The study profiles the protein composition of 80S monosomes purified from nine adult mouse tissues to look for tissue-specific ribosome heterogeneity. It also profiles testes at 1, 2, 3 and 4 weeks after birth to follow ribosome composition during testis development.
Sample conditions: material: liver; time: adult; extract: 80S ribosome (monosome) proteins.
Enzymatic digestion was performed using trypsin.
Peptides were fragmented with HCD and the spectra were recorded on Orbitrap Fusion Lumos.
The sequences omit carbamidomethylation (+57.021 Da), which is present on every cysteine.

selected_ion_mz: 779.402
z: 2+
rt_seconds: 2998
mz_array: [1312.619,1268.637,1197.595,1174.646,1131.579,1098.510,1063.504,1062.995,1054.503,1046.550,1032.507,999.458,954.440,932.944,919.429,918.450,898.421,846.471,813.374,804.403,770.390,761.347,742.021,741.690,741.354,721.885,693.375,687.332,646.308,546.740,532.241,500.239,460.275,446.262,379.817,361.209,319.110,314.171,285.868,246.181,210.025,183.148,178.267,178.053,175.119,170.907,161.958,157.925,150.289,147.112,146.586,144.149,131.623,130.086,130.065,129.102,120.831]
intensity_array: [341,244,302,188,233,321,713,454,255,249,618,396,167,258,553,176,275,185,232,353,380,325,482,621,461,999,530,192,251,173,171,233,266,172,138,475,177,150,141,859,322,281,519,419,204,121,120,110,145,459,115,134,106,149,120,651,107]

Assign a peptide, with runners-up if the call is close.
DGPGGKEATWVVDVK
Estimated confidence: highly likely
Other contenders: none found

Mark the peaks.
m/z 147.112: y1
m/z 246.181: y2
m/z 361.209: y3
m/z 460.275: y4
m/z 846.471: y7
m/z 1046.550: y9
m/z 1174.646: y10
m/z 693.375: y13(2+)
m/z 721.885: y14(2+)
m/z 813.374: b9
m/z 999.458: b10
m/z 1098.510: b11
m/z 1197.595: b12
m/z 1312.619: b13
m/z 129.102: y1-18
m/z 130.086: y1-17
m/z 770.390: p-18(2+)
m/z 314.171: internal VVD